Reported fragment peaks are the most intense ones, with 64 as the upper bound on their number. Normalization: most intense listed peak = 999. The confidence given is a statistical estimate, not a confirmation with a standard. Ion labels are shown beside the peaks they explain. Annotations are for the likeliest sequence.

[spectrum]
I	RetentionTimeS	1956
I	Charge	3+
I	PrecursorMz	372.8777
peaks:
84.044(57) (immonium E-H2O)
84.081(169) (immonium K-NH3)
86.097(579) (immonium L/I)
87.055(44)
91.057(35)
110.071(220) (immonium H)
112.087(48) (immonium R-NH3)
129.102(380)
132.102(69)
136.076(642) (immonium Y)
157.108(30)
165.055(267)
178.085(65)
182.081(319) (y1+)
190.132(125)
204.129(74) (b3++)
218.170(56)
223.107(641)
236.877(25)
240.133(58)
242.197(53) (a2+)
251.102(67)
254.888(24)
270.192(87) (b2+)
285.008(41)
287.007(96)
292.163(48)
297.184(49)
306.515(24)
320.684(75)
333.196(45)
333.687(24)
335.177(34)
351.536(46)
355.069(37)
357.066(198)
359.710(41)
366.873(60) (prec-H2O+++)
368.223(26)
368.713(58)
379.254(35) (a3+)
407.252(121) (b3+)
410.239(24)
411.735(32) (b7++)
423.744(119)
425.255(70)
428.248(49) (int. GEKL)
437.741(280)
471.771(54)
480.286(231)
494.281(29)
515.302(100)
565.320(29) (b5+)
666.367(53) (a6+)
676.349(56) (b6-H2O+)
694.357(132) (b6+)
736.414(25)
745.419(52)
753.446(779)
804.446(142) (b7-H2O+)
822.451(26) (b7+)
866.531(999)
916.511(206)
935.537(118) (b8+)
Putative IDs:
  RIHTGEKLY | 65%
  RLHTGEKLY | 30%

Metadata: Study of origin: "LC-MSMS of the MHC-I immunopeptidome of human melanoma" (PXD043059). Species sampled: Homo sapiens. Experimental condition: extract: MHC class I immunoprecipitated peptides. The peptides went into the measurement without being digested by a protease. Instrument: orbitrap.